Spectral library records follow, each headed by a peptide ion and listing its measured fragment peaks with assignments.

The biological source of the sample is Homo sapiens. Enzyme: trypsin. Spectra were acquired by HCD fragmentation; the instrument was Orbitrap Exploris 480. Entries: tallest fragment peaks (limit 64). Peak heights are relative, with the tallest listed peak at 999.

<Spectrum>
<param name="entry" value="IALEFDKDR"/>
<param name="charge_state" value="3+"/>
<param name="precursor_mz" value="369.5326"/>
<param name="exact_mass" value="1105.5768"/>
<mz_values>149.045 157.133 167.055 175.119 185.128 193.987 215.139 243.134 249.123 281.052 290.145 299.061 325.810 327.078 340.671 396.187 405.193 418.240 461.734 497.253 533.266 646.288 680.335 791.368 809.377 874.076 992.711</mz_values>
<intensity_values>195 999 341 280 349 161 195 170 42 81 59 379 102 164 164 277 93 271 175 129 231 38 686 124 688 35 36</intensity_values>
<ann>"" "a2" "" "y1" "b2" "" "internal-LE-CO" "internal-LE" "" "" "y2" "" "" "" "y5^2+" "y6-H2O^2+" "y6^2+" "y3" "y7^2+" "y8^2+" "y4" "" "y5" "y6-H2O" "y6" "" ""</ann>
</Spectrum>
Probability correct: 0.99